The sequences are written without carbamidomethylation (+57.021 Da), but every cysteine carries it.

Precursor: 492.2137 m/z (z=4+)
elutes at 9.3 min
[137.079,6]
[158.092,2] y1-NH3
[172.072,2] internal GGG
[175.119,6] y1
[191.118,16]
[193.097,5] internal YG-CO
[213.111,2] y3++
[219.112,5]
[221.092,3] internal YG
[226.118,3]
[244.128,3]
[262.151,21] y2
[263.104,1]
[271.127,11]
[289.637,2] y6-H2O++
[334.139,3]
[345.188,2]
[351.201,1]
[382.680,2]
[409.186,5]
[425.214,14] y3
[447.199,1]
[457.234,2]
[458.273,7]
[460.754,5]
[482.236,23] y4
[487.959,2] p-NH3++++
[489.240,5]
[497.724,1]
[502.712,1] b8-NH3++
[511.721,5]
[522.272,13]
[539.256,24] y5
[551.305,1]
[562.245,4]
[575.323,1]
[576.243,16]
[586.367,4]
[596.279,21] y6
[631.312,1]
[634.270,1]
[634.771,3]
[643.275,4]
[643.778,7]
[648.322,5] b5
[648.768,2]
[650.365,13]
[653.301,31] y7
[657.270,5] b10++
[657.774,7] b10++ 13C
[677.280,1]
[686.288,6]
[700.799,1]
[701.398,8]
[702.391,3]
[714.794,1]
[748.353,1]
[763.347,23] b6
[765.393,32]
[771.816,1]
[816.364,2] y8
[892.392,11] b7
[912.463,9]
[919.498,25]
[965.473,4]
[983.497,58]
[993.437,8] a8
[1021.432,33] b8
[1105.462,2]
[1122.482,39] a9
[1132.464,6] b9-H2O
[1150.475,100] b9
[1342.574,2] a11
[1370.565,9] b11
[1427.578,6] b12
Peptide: RYGRDDEEEYGGGGYSR, probability 99%
Theoretical neutral mass: 1964.8249 Da | Bond coverage: 12 of 16 | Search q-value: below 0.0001 | Measured neutral mass: 1964.826 Da | Stretches of unproven order: R1-D5

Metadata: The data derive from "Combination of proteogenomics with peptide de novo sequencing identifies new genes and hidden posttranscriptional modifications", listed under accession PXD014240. Sample species: Sordaria macrospora. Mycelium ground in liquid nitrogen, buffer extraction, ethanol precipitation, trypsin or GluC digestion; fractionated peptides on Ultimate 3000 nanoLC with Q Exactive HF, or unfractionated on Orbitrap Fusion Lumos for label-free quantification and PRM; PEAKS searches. Recorded for this sample: strain: R19027 (wild type); genotype: wild type; genome: PRJNA391581; material: mycelium; time: 7 days; medium: BMM liquid medium; method: trypsin digestion, pH 8. Enzyme: trypsin.